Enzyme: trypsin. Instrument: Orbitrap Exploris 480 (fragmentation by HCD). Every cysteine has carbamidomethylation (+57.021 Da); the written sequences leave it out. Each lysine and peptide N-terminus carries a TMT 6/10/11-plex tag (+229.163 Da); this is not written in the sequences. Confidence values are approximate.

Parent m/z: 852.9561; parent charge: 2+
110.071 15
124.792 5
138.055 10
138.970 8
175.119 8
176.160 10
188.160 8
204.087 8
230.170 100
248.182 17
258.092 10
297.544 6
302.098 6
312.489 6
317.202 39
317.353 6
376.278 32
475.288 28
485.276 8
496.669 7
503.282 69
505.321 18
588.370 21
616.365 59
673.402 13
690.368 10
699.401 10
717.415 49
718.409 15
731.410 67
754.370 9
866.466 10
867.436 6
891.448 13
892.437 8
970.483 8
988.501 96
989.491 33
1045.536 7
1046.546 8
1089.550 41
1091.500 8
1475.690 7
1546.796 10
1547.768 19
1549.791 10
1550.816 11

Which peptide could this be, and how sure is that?
  SWITPCPEEK - 99%

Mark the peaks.
230.170 → intact tag
258.092 → int. PC
317.202 → b1
376.278 → y1
475.288 → a2
485.276 → b2-H2O
503.282 → b2
505.321 → y2
588.370 → a3
616.365 → b3
699.401 → b4-H2O
717.415 → b4
731.410 → y4
891.448 → y5
970.483 → y6-H2O
988.501 → y6
1089.550 → y7

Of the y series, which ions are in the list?
y1, y2, y4, y5, y6 and y7.

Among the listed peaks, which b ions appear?
b1, b2, b3 and b4.